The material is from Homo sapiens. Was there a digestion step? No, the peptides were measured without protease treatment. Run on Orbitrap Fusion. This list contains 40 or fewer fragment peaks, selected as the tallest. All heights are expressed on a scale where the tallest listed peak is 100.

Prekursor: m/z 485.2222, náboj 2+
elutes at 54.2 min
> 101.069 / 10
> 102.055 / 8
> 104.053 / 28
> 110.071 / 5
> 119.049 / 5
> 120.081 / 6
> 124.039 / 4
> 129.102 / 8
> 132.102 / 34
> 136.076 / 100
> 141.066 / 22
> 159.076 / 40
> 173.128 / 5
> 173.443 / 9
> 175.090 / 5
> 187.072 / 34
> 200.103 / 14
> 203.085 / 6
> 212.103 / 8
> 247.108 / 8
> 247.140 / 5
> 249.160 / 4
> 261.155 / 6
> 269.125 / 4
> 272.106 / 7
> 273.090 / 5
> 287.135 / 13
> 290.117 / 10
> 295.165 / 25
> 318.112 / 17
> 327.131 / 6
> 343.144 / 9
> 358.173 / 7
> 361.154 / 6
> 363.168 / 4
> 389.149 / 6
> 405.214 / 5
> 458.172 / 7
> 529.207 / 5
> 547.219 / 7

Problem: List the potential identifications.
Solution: GEMASAQYI
Confidence: near certain

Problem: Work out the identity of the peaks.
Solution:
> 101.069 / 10 [unassigned]
> 102.055 / 8 [immonium E]
> 104.053 / 28 [immonium M]
> 110.071 / 5 [unassigned]
> 119.049 / 5 [unassigned]
> 120.081 / 6 [unassigned]
> 124.039 / 4 [unassigned]
> 129.102 / 8 [unassigned]
> 132.102 / 34 [y1]
> 136.076 / 100 [immonium Y]
> 141.066 / 22 [unassigned]
> 159.076 / 40 [a2]
> 173.128 / 5 [unassigned]
> 173.443 / 9 [unassigned]
> 175.090 / 5 [MA-CO internal]
> 187.072 / 34 [b2]
> 200.103 / 14 [AQ internal]
> 203.085 / 6 [MA internal]
> 212.103 / 8 [unassigned]
> 247.108 / 8 [unassigned]
> 247.140 / 5 [unassigned]
> 249.160 / 4 [unassigned]
> 261.155 / 6 [unassigned]
> 269.125 / 4 [SAQ-H2O internal]
> 272.106 / 7 [unassigned]
> 273.090 / 5 [unassigned]
> 287.135 / 13 [SAQ internal]
> 290.117 / 10 [a3]
> 295.165 / 25 [y2]
> 318.112 / 17 [b3]
> 327.131 / 6 [unassigned]
> 343.144 / 9 [unassigned]
> 358.173 / 7 [ASAQ internal]
> 361.154 / 6 [a4]
> 363.168 / 4 [AQY internal]
> 389.149 / 6 [b4]
> 405.214 / 5 [y3-H2O]
> 458.172 / 7 [b5-H2O]
> 529.207 / 5 [b6-H2O]
> 547.219 / 7 [b6]

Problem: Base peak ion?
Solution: The ion immonium Y gives the peak at m/z 136.076; it corresponds to the immonium ion of tyrosine.

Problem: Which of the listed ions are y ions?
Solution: y1 and y2.